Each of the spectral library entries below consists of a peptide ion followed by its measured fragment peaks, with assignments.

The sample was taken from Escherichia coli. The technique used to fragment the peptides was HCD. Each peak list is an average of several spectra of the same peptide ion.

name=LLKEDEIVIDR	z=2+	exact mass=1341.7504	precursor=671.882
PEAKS
(101.071, 120)
(104.053, 48)
(110.072, 80)
(120.081, 203)
(129.102, 1000)
(130.087, 52)
(136.076, 59)
(147.113, 109)
(159.092, 53)
(169.134, 59)
(173.129, 44)
(175.119, 364) (y1)
(185.129, 46)
(185.165, 70)
(187.144, 59)
(197.129, 114)
(199.181, 347) (a2)
(201.124, 60) (ID-CO internal)
(215.139, 107)
(227.176, 84) (b2)
(229.118, 44) (ID internal)
(240.134, 76) (KE-H2O internal)
(242.150, 52)
(242.186, 100) (LK internal)
(251.122, 52)
(258.145, 44) (KE internal)
(290.146, 52) (y2)
(403.230, 80) (y3)
(484.313, 91) (b4)
(502.299, 142) (y4)
(550.287, 96) (y9-NH3^2+)
(558.799, 606) (y9^2+)
(615.343, 122) (y10^2+)
(662.878, 87) (precursor-H2O^2+)
(744.425, 206) (y6)
(768.921, 143)
(859.452, 413) (y7)
(970.484, 89) (y8-H2O)
(988.495, 707) (y8)
(1116.590, 373) (y9)
$$$$
Confidence: almost certain

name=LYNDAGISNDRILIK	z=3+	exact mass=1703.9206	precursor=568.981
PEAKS
(120.081, 165)
(129.102, 308) (y1-H2O)
(130.087, 168) (y1-NH3)
(136.076, 1000) (Imm-Y)
(143.118, 154) (GI-CO internal)
(147.113, 279) (y1)
(157.134, 61)
(159.092, 57)
(171.113, 90) (GI internal)
(175.119, 113)
(183.150, 73)
(187.145, 91) (y3^2+)
(201.124, 82) (IS internal)
(211.144, 112)
(215.139, 91)
(217.137, 90)
(226.119, 121)
(229.118, 52)
(230.077, 174) (ND internal)
(242.150, 57) (AGI internal)
(244.129, 84)
(249.160, 614) (a2)
(260.197, 123) (y2)
(277.155, 116) (b2)
(301.115, 86) (NDA internal)
(329.183, 57) (AGIS internal)
(358.135, 98) (NDAG internal)
(393.141, 53) (YND internal)
(564.841, 93) (y10^2+)
(600.360, 173) (y11^2+)
(642.466, 53) (y5)
(657.873, 93) (y12^2+)
(706.382, 56) (y13-NH3^2+)
(714.895, 270) (y13^2+)
(796.426, 122) (y14^2+)
(893.398, 65)
(958.569, 246) (y8)
(1128.673, 129) (y10)
(1169.594, 68)
(1199.711, 53) (y11)
$$$$
Confidence: almost certain